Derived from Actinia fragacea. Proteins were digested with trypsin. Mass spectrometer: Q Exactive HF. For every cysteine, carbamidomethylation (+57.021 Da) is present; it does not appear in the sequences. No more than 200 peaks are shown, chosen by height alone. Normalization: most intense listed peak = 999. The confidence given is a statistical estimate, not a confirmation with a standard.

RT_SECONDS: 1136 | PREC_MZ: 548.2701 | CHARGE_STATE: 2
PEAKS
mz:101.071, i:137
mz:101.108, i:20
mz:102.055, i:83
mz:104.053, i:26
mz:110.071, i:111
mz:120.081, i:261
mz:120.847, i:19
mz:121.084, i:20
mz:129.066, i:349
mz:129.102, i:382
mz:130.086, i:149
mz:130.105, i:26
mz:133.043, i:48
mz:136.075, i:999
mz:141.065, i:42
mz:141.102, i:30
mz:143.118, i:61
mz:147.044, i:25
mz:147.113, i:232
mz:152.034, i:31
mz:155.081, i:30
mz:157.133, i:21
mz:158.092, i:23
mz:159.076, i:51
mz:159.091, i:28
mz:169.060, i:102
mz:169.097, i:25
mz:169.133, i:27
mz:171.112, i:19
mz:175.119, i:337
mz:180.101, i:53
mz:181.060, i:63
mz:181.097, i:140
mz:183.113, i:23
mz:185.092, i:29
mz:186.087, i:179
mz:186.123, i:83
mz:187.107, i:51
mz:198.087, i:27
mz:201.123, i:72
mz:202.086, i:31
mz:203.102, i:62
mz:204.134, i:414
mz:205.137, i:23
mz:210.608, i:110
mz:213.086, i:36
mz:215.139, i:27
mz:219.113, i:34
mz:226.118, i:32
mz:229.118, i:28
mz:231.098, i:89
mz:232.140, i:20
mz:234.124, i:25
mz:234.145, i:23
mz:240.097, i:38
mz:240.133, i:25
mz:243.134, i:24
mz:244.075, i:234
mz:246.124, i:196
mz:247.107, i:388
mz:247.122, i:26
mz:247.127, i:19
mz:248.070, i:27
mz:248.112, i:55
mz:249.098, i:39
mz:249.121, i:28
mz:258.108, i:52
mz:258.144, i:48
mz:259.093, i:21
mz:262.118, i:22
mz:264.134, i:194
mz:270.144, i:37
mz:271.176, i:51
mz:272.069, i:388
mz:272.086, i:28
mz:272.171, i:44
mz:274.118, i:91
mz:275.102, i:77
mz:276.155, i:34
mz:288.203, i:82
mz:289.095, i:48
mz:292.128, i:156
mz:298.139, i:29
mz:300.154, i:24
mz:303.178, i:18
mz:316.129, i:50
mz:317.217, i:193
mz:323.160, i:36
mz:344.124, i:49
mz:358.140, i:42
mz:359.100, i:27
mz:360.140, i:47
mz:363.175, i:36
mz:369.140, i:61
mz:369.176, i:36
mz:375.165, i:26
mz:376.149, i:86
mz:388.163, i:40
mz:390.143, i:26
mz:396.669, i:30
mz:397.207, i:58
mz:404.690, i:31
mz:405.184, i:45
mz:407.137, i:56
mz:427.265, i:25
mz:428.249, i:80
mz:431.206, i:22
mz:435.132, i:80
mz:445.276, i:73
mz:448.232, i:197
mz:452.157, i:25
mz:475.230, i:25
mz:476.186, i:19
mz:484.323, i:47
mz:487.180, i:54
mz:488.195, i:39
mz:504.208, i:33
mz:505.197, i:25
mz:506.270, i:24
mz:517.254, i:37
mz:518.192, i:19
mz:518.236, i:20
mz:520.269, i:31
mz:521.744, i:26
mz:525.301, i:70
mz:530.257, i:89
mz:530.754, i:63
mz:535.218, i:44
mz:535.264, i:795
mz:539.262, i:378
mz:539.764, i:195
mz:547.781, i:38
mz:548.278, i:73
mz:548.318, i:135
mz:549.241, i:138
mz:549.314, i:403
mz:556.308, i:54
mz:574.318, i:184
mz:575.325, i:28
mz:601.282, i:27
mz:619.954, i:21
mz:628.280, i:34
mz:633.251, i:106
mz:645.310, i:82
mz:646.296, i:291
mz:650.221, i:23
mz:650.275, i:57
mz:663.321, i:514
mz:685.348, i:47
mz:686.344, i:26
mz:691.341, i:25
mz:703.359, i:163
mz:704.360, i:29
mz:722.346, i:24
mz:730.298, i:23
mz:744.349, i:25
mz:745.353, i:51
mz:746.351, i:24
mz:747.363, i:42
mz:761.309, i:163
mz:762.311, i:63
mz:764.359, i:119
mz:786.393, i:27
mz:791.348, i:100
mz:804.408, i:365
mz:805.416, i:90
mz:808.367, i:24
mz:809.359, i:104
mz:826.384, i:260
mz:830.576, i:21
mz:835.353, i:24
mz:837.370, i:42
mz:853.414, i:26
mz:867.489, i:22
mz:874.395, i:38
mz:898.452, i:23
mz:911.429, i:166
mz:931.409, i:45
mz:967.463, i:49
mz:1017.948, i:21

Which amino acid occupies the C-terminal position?
Lysine, symbol K.

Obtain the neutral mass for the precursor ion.
1094.526 Da, calculated as (m/z − 1.00728) × 2.

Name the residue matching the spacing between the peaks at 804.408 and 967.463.
The gap amounts to 163.055; the matching residue is tyrosine (Y) at residue mass 163.063.

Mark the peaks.
101.071 a1; 101.108 imm. K; 102.055 imm. E; 129.102 y1-H2O; 130.086 y1-NH3; 130.105 y1-H2O iso1; 136.075 imm. Y; 147.113 y1; 186.123 y2-H2O; 187.107 y2-NH3; 204.134 y2; 205.137 y2 iso1; 264.134 a2; 274.118 b2-H2O; 275.102 b2-NH3; 292.128 b2; 317.217 y3; 360.140 int(TEE); 375.165 b3-H2O; 376.149 b3-NH3; 427.265 y4-H2O; 428.249 y4-NH3; 445.276 y4; 475.230 y8-H2O^2; 488.195 int(TEEQ); 504.208 b4-H2O; 505.197 b4-NH3; 539.262 p-H2O^2; 539.764 p-H2O^2 iso1; 556.308 y5-H2O; 574.318 y5; 575.325 y5 iso1; 633.251 b5-H2O; 685.348 y6-H2O; 703.359 y6; 704.360 y6 iso1; 761.309 b6-H2O; 762.311 b6-H2O iso1; 786.393 y7-H2O; 804.408 y7; 805.416 y7 iso1; 874.395 b7-H2O; 931.409 b8-H2O; 967.463 y8

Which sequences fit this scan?
#1 QYTEEQLGK | near certain, 99%

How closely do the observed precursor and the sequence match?
The calculated m/z equals 548.2695; accordingly, the error equals +1.1 ppm.

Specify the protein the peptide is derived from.
Endophilin-B1-like isoform X1 (LOC116304926, A0A6P8IU63, Actinia tenebrosa), residues 36 to 44.